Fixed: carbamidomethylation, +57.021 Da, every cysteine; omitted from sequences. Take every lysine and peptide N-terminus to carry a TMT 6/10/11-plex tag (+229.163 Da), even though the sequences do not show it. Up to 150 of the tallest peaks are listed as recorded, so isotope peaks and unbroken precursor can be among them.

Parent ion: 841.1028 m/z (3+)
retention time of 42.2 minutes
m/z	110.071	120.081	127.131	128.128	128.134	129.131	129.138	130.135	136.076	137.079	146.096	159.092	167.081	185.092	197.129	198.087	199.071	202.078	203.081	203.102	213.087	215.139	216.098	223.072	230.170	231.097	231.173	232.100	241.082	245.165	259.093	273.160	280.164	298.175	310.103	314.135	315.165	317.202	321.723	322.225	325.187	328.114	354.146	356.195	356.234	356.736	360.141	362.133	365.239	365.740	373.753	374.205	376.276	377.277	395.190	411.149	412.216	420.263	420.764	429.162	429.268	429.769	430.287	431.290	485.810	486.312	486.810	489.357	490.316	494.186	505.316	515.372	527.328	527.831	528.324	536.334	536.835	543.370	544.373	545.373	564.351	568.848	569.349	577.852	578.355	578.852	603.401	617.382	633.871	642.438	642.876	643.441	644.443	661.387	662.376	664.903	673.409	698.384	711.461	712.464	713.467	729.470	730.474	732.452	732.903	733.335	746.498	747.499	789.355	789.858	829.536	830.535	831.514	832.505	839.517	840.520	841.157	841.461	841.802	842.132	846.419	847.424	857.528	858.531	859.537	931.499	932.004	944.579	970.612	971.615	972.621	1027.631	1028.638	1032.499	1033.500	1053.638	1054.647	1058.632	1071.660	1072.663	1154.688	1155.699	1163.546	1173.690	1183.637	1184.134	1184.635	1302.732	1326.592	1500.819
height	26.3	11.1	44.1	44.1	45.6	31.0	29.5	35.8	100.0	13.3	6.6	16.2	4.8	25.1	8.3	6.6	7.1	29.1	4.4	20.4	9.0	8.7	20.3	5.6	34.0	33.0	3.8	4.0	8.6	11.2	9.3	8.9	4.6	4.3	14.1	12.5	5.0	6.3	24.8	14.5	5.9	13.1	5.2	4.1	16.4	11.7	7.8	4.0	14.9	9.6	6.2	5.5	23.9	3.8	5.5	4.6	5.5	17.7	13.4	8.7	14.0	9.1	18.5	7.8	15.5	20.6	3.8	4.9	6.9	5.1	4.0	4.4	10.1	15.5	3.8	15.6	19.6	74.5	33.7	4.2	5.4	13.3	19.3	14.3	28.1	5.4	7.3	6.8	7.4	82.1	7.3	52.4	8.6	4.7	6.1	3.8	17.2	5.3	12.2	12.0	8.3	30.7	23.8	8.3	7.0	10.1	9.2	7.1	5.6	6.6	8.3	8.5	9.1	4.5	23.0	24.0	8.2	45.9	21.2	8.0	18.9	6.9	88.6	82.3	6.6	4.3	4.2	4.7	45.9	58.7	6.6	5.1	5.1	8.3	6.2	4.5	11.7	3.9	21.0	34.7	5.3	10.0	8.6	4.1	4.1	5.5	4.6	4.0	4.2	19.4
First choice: GGEEMIWMYHNLVEINK, probability 99%
Mods: only the fixed ones
Calculated mass: 2520.2911 Da
Intensity explained: 24%
Bond coverage: 12 of 16
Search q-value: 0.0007
Observed mass: 2520.287 Da
Matched peaks:
  110.071 imm. H
  127.131 tag reporter
  128.128 tag reporter
  128.134 tag reporter
  129.131 tag reporter
  129.138 tag reporter
  130.135 tag reporter
  136.076 imm. Y
  137.079 imm. Y 13C
  159.092 imm. W
  230.170 cleaved tag
  231.173 cleaved tag 13C
  376.276 y1
  377.277 y1 13C
  490.316 y2
  603.401 y3
  732.452 y4
  733.335 b5
  789.355 b11²⁺
  789.858 b11²⁺ 13C
  831.514 y5
  846.419 b6
  847.424 b6 13C
  1032.499 b7
  1033.500 b7 13C
  1058.632 y7
  1163.546 b8
  1326.592 b9

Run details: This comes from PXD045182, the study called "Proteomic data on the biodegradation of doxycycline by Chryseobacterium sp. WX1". Biological source: Chryseobacterium sp. P567. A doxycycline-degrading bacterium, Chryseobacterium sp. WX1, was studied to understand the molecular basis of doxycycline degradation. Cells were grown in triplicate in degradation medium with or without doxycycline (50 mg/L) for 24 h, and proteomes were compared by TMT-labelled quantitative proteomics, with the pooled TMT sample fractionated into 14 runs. Recorded for this sample: strain: WX1; material: cells; time: 24 h; medium: doxycycline degradation medium. Digestion enzyme: trypsin. Setup: Orbitrap Exploris 480, HCD.